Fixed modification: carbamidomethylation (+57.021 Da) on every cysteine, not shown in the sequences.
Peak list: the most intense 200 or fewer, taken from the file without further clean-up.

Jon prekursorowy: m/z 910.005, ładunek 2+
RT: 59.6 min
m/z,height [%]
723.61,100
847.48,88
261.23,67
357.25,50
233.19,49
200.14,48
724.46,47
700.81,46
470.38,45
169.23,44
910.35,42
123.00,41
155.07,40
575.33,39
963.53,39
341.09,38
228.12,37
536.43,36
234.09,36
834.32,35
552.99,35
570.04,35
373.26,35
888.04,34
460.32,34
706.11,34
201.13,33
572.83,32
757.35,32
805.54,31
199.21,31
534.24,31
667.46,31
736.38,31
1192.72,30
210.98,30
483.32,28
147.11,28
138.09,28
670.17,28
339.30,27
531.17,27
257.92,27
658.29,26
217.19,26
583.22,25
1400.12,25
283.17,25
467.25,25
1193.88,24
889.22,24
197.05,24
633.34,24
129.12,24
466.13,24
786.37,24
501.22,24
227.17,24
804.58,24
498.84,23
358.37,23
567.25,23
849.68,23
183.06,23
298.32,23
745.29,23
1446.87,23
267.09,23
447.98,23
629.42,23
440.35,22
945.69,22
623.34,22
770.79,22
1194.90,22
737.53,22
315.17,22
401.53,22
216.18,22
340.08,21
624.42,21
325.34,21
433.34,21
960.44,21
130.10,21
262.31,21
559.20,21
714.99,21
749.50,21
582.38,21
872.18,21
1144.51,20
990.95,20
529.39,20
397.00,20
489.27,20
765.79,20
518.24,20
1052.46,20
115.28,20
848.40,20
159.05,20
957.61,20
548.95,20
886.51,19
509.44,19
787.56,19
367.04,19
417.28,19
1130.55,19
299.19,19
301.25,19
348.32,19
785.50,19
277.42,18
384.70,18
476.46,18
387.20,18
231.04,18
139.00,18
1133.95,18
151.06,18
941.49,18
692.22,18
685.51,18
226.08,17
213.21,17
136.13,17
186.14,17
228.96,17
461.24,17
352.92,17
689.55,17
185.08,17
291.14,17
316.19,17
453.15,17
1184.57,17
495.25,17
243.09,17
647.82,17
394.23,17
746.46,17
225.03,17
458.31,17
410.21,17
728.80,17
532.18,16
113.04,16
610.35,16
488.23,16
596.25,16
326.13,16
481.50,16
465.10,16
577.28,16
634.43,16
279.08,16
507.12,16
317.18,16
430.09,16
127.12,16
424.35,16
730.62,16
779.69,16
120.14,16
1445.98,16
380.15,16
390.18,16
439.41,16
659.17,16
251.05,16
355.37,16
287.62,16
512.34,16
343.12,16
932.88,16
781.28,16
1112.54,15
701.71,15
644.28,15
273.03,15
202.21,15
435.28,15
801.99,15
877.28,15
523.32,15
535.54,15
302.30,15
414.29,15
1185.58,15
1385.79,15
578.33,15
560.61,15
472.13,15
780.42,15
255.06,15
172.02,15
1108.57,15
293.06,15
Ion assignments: F immonium at 120.14 | y1-H2O at 129.12 | y1 at 147.11 | y2-H2O at 216.18 | a2 at 233.19 | b2 at 261.23 | y4 at 460.32 | y5 at 575.33 | y15++ at 723.61 | b8 at 785.50 | y7 at 805.54 | y9 at 963.53 | y12 at 1192.72 | y12 iso1 at 1193.88
Best candidate: IFLPGVGTASAVMDLLSK
Confidence in the match: 0.99
Mods: none; Molecular formula: C83H139N19O24S; Backbone bonds with an ion: 9 of 17; Source protein: Imidazole glycerol phosphate synthase subunit HisH (hisH, P57204); Position in protein: 42-59; Neutral mass: 1817.995 Da

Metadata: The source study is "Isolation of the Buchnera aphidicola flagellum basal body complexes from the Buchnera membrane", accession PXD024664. organism=Buchnera aphidicola str. APS (Acyrthosiphon pisum). Tests a procedure to isolate flagellum basal body complexes from the membrane of the aphid endosymbiont Buchnera aphidicola. Samples were taken at five successive purification steps (lysate, pH 10, first spin, third spin, final pellet) and analysed by proteomics to follow the enrichment of flagellum-related proteins. The sample: strain: APS (symbiont of Acyrthosiphon pisum); material: Buchnera cells isolated from pea aphids; host: Acyrthosiphon pisum line LSR1, 4th instar. Digestion of the proteins employed trypsin. Measured on Orbitrap Fusion. The fragment scans are low resolution (about ±0.5 m/z).